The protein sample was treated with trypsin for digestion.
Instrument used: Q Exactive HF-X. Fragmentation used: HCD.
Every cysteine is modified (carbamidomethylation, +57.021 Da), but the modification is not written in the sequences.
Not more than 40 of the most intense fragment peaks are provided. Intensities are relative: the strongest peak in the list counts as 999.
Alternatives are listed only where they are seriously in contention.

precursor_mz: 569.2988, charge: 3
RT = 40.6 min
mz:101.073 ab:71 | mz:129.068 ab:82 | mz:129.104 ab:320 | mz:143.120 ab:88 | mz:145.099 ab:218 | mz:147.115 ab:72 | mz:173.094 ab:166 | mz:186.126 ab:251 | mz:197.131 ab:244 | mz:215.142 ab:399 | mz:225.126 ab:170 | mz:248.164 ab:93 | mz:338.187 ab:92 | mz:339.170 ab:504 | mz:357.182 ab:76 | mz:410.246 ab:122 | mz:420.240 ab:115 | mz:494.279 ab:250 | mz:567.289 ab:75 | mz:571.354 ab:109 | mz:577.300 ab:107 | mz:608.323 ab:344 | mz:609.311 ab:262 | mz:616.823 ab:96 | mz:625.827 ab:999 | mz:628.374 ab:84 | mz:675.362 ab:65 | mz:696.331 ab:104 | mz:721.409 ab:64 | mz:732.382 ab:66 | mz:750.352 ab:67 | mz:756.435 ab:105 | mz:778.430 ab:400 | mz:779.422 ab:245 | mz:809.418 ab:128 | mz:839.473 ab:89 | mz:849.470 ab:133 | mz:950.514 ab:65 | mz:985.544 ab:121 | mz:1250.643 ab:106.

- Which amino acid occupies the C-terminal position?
  Lysine [K].

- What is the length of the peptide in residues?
  15 residues.

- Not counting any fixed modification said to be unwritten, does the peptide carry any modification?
  No, nothing to report.

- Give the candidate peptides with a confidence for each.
  1. EINVPSEKLESTMTK	90%

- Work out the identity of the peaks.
  129.104	y1-H2O
147.115	y1
197.131	int VP
215.142	a2
225.126	b2-H2O
248.164	y2
339.170	b3-H2O
357.182	b3
567.289	y5
577.300	y10++
616.823	y11-H2O++
625.827	y11++
675.362	y12++
696.331	y6
732.382	y13++
809.418	y7
1250.643	y11
Likely co-fragmented peptide: KLSEIGQTAGLNGVYR, 3+, precursor 569.32. Ions: y2 338.187, y4 494.279, b5 571.354, y5 608.323, b6 628.374, y6 721.409, b7 756.435, y7 778.430, y8 849.470, y9 950.514, b10 985.544